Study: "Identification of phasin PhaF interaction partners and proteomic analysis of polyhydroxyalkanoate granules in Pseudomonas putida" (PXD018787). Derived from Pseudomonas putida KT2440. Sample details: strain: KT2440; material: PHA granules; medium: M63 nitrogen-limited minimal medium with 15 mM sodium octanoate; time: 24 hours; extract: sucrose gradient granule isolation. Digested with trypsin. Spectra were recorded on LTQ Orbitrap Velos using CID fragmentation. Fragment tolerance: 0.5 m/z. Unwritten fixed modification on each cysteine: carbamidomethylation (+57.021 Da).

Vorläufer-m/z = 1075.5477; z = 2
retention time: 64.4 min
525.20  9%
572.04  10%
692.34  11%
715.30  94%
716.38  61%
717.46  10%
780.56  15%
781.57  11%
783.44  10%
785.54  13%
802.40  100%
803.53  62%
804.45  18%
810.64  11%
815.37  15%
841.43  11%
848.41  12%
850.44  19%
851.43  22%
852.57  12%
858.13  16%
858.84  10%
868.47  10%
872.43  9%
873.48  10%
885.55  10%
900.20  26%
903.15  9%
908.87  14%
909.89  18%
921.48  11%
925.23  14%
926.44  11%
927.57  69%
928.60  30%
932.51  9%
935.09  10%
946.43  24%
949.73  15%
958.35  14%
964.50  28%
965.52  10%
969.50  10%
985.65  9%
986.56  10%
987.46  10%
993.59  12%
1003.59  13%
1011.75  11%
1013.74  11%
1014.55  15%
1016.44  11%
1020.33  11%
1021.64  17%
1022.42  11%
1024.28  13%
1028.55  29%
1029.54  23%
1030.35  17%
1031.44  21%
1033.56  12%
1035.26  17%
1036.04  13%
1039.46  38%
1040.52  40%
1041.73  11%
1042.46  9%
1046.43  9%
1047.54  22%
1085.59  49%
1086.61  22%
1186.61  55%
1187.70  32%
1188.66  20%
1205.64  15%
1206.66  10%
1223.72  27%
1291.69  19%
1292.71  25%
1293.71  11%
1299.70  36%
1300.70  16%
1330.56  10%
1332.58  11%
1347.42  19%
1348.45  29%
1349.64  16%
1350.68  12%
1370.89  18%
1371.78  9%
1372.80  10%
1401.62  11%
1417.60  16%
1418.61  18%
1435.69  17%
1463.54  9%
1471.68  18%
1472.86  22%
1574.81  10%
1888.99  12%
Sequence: AFDPTFTALTGTPEEIAAVAK (prob. 99%)
PTMs: none
Molecular formula: C98H152N22O32
Error: -6.3 ppm
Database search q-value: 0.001
Source protein: Cytochrome oxidase biogenesis protein (PP_2379, Q88KB1)
Position in protein: 126-146
Organism: Pseudomonas putida
Order not shown by the fragments: F2-F6, P13-K21
Fragment matches:
927.57  y9
1186.61  y12
1085.59  y11
1040.52  y20++
1299.70  y13
1187.70  y12 iso1
928.60  y9 iso1
1028.55  y10
964.50  b9
1223.72  b12
1292.71  a13
946.43  b9-H2O
1029.54  y10 iso1
1086.61  y11 iso1
851.43  b8
1047.54  b10-H2O
1370.89  y14
1471.68  y15
1300.70  y13 iso1
1205.64  b12-H2O
852.57  b8 iso1
1206.66  b12-H2O iso1
965.52  b9 iso1
1371.78  y14 iso1